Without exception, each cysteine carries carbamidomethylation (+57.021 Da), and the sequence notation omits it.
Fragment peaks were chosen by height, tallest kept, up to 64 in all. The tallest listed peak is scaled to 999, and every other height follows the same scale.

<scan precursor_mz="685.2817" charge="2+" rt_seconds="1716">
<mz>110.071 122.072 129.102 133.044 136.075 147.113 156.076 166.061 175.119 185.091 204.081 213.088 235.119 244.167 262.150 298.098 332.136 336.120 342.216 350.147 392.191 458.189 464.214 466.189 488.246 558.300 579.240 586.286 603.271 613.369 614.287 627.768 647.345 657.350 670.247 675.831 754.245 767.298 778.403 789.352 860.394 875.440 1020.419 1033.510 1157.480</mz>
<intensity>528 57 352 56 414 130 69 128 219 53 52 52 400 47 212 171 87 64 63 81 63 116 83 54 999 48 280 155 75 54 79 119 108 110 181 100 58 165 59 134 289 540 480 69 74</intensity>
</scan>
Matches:
1. DPHCAWDPESR | 0.99
Mods: only the fixed ones | Molecular formula: C57H80N18O20S | Bonds covered: 9 of 10 | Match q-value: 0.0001 | Organism: Homo sapiens | Stretches of unproven order: P8-E9
Peak identities: H immonium at 110.071 | C(cam) immonium at 133.044 | y1 at 175.119 | a2 at 185.091 | b2 at 213.088 | int PH at 235.119 | y2 at 262.150 | int HC at 298.098 | b3-H2O at 332.136 | b3 at 350.147 | int PHCA at 466.189 | y4 at 488.246 | y9^2+ at 579.240 | y5 at 603.271 | y10^2+ at 627.768 | b6 at 767.298 | y6 at 789.352 | y7 at 860.394 | y8 at 1020.419 | y9 at 1157.480

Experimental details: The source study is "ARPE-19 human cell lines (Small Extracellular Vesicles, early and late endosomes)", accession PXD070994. Sample source (organism): Homo sapiens. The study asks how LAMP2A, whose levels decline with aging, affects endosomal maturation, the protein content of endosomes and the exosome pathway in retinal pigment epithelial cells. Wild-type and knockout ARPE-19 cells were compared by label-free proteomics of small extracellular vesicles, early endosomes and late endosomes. The enzyme used for digestion was trypsin. For these measurements the instrument was Q Exactive HF.